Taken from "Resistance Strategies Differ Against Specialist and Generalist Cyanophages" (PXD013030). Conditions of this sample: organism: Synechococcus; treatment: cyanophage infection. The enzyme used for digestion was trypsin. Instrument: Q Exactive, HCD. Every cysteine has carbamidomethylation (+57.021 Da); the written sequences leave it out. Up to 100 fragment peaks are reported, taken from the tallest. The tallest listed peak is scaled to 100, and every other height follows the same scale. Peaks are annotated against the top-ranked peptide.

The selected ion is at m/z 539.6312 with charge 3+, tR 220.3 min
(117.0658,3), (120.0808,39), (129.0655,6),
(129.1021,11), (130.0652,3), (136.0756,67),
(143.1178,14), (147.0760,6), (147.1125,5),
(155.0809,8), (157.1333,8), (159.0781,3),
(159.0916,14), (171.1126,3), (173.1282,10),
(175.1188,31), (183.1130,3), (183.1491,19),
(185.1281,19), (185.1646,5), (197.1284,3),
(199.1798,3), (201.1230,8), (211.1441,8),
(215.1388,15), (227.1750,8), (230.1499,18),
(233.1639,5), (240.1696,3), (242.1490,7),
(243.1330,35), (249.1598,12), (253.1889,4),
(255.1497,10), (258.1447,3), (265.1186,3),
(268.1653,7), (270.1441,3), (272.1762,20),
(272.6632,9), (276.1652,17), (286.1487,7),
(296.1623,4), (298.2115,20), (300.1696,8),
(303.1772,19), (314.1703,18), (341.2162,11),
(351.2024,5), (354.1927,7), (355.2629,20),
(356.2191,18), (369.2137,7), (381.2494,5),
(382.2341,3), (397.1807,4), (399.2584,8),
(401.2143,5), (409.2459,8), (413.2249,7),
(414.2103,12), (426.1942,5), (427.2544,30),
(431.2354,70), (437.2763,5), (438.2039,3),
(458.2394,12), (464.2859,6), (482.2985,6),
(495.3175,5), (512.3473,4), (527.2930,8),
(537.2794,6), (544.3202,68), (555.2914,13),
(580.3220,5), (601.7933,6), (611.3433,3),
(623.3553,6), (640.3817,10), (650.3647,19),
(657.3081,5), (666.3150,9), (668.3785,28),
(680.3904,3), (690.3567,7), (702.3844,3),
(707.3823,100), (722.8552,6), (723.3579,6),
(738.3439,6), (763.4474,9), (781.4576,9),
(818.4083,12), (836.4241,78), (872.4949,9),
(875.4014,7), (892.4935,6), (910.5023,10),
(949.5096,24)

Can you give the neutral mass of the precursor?
1615.872 Da; that is (m/z − 1.00728) times 3.

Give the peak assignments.
y1: 175.1188
y2: 303.1772
y3: 431.2354
y4: 544.3202
y4(2+): 272.6632
y5: 707.3823
y5(2+): 354.1927
y6: 836.4241
y7: 949.5096
y9(2+): 580.3220
b2: 300.1696
b3: 401.2143
b4: 458.2394
b5: 555.2914
b6: 668.3785
b7: 781.4576
b8: 910.5023
y2-NH3: 286.1487
y3-H2O: 413.2249
y3-NH3: 414.2103
y4-NH3: 527.2930
y5-NH3: 690.3567
y6-H2O: 818.4083
b5-H2O: 537.2794
b6-H2O: 650.3647
b7-H2O: 763.4474
b8-H2O: 892.4935
a2: 272.1762
a6: 640.3817
internal GP: 155.0809
internal PI-CO: 183.1491
internal LT-H2O: 197.1284
internal IL-CO: 199.1798
internal PI: 211.1441
internal LT: 215.1388
internal IL: 227.1750
internal IQ: 242.1490
internal LE: 243.1330
internal GPI: 268.1653
internal ILE: 356.2191
internal LTGP: 369.2137
internal GPIL: 381.2494
imm Y: 136.0756
imm W: 159.0916

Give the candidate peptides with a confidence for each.
WLTGPILEYIQQR (confidence 98%)

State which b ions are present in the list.
b2, b3, b4, b5, b6, b7 and b8.

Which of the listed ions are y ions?
y1, y2, y3, y4, y5, y6, y7 and y9.